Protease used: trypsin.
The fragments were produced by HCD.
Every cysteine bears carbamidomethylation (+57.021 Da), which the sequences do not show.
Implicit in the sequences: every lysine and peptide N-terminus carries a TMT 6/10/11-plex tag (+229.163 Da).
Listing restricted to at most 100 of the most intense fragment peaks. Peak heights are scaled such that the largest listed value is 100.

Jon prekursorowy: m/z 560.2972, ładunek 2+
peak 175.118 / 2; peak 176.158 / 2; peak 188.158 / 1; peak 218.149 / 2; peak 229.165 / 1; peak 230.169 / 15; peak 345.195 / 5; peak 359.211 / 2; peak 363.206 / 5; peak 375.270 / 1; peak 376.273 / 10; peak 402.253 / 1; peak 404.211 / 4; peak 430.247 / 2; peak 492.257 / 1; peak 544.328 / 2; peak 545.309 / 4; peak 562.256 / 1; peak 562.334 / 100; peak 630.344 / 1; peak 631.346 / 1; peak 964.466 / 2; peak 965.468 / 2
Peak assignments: 175.118 -> y1, 230.169 -> whole tag
Likeliest peptide: VQGDTSQR
Estimated probability: 60%
Precursor neutral mass: 1118.580 Da